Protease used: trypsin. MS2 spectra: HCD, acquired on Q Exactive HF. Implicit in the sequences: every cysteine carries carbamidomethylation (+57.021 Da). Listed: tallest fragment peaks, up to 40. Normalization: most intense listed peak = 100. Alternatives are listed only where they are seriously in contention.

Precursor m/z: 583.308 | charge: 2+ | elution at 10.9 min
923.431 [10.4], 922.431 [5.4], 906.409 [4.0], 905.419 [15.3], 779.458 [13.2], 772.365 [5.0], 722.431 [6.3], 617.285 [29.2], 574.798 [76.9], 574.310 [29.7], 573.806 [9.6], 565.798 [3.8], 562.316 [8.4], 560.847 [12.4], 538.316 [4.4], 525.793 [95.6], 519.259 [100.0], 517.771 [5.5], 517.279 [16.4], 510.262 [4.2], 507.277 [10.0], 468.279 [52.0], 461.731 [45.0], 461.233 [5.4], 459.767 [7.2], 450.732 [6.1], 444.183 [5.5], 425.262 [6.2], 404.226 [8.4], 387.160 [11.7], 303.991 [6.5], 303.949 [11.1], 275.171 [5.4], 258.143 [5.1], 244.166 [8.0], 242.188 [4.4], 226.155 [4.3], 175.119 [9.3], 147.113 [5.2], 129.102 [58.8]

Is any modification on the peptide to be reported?
No.

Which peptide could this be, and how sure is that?
DDRGPPQRPK
Probability: 99%

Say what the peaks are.
129.102 -> y1-H2O | 147.113 -> y1 | 226.155 -> y2-H2O | 244.166 -> y2 | 387.160 -> b3 | 444.183 -> b4 | 459.767 -> y8-NH3^2 | 461.731 -> b8^2 | 468.279 -> y8^2 | 510.262 -> b9^2 | 517.279 -> y9-NH3^2 | 525.793 -> y9^2 | 574.310 -> precursor-H2O^2 | 574.798 -> precursor-NH3^2 | 722.431 -> y6 | 779.458 -> y7 | 905.419 -> b8-NH3

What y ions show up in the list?
y1, y2, y6, y7, y8 and y9.